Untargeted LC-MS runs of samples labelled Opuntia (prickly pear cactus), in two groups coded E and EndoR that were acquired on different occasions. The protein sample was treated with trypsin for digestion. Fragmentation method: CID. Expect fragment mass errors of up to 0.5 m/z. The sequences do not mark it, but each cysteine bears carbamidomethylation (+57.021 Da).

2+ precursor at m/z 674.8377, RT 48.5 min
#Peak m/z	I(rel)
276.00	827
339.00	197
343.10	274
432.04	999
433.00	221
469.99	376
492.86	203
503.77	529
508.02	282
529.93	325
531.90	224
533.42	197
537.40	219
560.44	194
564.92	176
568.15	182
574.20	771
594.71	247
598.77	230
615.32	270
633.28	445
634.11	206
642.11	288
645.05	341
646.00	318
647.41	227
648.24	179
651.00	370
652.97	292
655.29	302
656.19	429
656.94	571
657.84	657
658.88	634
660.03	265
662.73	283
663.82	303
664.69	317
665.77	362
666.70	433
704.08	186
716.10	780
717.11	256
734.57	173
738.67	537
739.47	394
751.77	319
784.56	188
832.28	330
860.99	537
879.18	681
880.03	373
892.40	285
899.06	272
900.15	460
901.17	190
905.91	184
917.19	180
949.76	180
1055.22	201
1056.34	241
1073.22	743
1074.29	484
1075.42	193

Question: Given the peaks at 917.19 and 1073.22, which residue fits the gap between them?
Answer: The spacing of 156.03 matches arginine (R), whose residue mass is 156.10.

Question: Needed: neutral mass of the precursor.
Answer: (m/z − 1.00728) × 2 = 1347.661 Da.

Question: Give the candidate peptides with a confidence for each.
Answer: ELNLYANVRPC
Certainty: strong

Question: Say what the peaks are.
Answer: 276.00: y2 | 432.04: y3 | 645.05: y5 | 716.10: y6 | 879.18: y7 | 469.99: b4 | 633.28: b5 | 704.08: b6 | 917.19: b8 | 1073.22: b9 | 339.00: b3-H2O | 1055.22: b9-H2O | 1056.34: b9-NH3 | 665.77: precursor-H2O++ | 433.00: y3 iso1 | 634.11: b5 iso1 | 717.11: y6 iso1 | 880.03: y7 iso1 | 1074.29: b9 iso1

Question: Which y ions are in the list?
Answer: y2, y3, y5, y6 and y7.